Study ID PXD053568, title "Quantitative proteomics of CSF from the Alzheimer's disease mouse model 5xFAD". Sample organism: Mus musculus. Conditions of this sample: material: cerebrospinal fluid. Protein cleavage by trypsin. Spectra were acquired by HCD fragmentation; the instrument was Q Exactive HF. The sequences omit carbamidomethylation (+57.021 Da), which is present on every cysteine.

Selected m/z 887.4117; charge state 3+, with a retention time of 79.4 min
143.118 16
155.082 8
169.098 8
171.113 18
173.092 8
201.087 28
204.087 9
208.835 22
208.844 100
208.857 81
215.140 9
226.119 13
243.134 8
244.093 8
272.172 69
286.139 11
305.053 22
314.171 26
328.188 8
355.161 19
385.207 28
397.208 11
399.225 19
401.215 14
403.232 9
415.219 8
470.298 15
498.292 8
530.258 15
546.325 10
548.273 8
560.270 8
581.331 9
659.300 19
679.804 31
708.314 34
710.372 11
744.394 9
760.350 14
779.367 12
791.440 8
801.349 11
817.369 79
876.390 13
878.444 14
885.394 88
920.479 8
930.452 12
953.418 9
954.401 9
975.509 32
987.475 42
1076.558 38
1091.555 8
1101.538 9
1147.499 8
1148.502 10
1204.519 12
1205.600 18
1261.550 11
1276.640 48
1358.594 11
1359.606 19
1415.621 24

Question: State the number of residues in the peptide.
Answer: 26 residues.

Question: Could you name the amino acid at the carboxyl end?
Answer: R = arginine.

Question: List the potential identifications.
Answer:
  AELAYTLEPAGEGPGGCGLGTEEEPR (very strong, 99%)

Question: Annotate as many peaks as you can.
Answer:
m/z 272.172: y2
m/z 401.215: y3
m/z 530.258: y4
m/z 659.300: y5
m/z 760.350: y6
m/z 817.369: y7
m/z 930.452: y8
m/z 987.475: y9
m/z 1147.499: y10
m/z 1204.519: y11
m/z 1261.550: y12
m/z 1358.594: y13
m/z 679.804: y13 2+
m/z 1415.621: y14
m/z 708.314: y14 2+
m/z 801.349: y16 2+
m/z 885.394: y18 2+
m/z 201.087: b2
m/z 314.171: b3
m/z 385.207: b4
m/z 548.273: b5
m/z 876.390: y18-H2O 2+
m/z 744.394: b7-H2O
m/z 173.092: a2
m/z 143.118: internal GL-CO
m/z 155.082: internal GP
m/z 169.098: internal PA
m/z 171.113: internal GL
m/z 215.140: internal TL
m/z 226.119: internal PAG
m/z 243.134: internal EL
m/z 244.093: internal GEG
m/z 355.161: internal EPAG
m/z 1148.502: y10 isotope

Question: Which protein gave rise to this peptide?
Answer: Transmembrane protein 132A (Tmem132a, Q922P8), residues 199 to 224.

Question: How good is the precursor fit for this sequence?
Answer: m/z (calc) = 887.4097; error = +2.3 ppm.

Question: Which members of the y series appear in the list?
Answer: y2, y3, y4, y5, y6, y7, y8, y9, y10, y11, y12, y13, y14, y16 and y18.

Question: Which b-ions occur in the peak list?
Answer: b2, b3, b4 and b5.